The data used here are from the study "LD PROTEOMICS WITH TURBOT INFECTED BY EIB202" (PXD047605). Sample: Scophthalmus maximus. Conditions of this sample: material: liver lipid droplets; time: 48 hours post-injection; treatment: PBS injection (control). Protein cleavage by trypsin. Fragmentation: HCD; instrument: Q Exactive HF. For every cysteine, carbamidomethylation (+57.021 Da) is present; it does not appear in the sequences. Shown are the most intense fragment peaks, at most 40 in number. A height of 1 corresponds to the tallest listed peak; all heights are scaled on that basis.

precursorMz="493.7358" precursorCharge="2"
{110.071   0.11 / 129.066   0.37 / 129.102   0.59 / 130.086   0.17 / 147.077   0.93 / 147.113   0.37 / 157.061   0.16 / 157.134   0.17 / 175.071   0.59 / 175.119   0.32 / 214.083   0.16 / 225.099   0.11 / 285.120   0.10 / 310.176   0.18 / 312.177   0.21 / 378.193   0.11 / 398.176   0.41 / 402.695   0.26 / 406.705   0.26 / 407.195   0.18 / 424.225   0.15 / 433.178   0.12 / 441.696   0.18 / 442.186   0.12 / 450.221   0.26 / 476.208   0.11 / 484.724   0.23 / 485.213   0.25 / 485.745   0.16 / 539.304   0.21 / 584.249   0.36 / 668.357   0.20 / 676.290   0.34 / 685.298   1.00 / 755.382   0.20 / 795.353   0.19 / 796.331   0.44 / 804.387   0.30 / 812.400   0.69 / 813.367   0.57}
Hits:
  SSGSENLHR	very high
Bonds covered: 6 of 8
Order not shown by the fragments: S4-E5, N6-L7
Interpreted peaks: 110.071 imm(H) | 147.077 a2 | 157.061 b2-18 | 175.071 b2 | 175.119 y1 | 214.083 b3-18 | 312.177 y2 | 378.193 y6^2 | 406.705 y7^2 | 450.221 y8^2 | 539.304 y4 | 755.382 y6 | 812.400 y7